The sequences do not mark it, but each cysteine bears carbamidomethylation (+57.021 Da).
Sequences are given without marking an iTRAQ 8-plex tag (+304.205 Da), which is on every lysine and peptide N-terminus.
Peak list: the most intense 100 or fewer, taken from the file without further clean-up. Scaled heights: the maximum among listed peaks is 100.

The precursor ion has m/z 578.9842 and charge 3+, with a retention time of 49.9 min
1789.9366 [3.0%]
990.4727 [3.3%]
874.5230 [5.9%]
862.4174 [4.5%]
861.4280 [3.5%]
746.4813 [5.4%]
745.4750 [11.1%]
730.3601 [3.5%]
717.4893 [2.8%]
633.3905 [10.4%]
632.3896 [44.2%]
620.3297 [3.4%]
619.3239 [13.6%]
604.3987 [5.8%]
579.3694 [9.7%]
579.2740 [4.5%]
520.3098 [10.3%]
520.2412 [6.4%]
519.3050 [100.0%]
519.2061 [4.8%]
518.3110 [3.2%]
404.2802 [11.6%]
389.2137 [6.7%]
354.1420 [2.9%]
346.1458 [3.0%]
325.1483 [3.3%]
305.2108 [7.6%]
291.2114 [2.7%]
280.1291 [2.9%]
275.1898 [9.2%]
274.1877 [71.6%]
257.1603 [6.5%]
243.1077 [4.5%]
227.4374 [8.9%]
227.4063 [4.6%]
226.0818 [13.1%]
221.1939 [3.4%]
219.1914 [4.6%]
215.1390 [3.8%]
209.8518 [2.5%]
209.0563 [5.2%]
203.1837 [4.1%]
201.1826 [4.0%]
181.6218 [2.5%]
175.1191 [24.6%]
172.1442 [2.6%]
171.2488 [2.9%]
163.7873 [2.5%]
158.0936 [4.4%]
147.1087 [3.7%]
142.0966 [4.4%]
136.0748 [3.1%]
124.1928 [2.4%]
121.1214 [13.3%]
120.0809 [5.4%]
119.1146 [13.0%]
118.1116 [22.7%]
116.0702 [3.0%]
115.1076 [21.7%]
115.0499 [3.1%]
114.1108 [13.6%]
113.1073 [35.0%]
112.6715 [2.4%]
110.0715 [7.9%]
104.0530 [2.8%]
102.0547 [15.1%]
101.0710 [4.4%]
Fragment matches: 519.3050 -> b2, 274.1877 -> y2, 632.3896 -> b3, 113.1073 -> reporter, 175.1191 -> y1, 118.1116 -> reporter, 115.1076 -> reporter, 102.0547 -> immonium E, 619.3239 -> y5, 114.1108 -> reporter, 121.1214 -> reporter, 119.1146 -> reporter, 404.2802 -> b1, 745.4750 -> b4, 633.3905 -> b3 iso1, 520.3098 -> b2 iso1, 275.1898 -> y2 iso1, 305.2108 -> cleaved tag, 389.2137 -> y3, 257.1603 -> y2-17, 874.5230 -> b5, 604.3987 -> a3, 746.4813 -> b4 iso1, 243.1077 -> int. NQ, 101.0710 -> immonium Q, 158.0936 -> y1-17, 861.4280 -> y7, 730.3601 -> y6-17, 620.3297 -> y5 iso1, 990.4727 -> y8, 346.1458 -> int. VMD, 104.0530 -> immonium M
Plausible peptides:
  VDILENQVMDVR: moderate
  VDLLENQVMDVR: very low

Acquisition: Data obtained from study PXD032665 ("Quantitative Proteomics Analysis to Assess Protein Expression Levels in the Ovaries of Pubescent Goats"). Sample from Capra hircus. The sample: strain: Anhui white goat; material: ovary; itraq mix: prepubertal and pubertal ovaries. Peptides were produced with trypsin as the protease. The mass spectrometer was Q Exactive HF.